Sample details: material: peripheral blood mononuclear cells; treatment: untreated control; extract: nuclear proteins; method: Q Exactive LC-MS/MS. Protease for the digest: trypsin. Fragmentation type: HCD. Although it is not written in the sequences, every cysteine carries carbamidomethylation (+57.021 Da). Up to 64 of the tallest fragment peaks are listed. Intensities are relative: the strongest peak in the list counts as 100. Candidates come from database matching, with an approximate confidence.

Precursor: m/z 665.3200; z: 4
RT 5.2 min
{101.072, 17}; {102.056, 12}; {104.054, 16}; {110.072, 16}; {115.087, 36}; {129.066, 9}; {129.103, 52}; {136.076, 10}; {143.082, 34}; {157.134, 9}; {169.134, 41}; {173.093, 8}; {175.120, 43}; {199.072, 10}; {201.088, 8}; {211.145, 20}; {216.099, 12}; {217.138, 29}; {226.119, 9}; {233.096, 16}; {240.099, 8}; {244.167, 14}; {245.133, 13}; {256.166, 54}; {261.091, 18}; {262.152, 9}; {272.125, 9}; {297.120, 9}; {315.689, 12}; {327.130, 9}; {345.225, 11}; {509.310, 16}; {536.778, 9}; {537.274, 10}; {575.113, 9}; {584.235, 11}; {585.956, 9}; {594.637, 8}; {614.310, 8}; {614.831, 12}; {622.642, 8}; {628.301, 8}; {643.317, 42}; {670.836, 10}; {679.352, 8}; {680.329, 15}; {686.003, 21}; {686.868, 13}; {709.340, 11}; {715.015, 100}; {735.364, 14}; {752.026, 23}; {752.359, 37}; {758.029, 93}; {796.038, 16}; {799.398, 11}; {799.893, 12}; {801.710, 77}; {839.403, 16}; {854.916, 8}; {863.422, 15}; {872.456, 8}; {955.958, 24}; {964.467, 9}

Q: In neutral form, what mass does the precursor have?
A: Computed: 2657.251 Da. Method: (m/z − 1.00728) × 4.

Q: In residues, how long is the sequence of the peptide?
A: 23 residues.

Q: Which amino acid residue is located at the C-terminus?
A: R = arginine.

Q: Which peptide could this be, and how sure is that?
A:
  AALMESQGQQQEERGQQEREVAR - 99%

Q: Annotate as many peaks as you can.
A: 101.072 -> Q immonium; 102.056 -> E immonium; 104.054 -> M immonium; 115.087 -> a2; 143.082 -> b2; 175.120 -> y1; 216.099 -> int SQ; 217.138 -> int LM-CO; 233.096 -> int ME-CO; 245.133 -> int LM; 256.166 -> b3; 261.091 -> int ME; 315.689 -> y5 2+; 345.225 -> y3; 536.778 -> y9 2+; 614.831 -> y10 2+; 643.317 -> y16 3+; 670.836 -> y11-NH3 2+; 679.352 -> y11 2+; 686.003 -> y17 3+; 715.015 -> y18 3+; 735.364 -> y12-NH3 2+; 758.029 -> y19 3+; 801.710 -> y20 3+; 839.403 -> y21 3+; 863.422 -> y14-NH3 2+; 955.958 -> y16-NH3 2+; 964.467 -> y16 2+

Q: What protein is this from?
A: Nuclear mitotic apparatus protein 1 (NUMA1, Q14980), residues 986 to 1008.

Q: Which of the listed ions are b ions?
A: b2 and b3.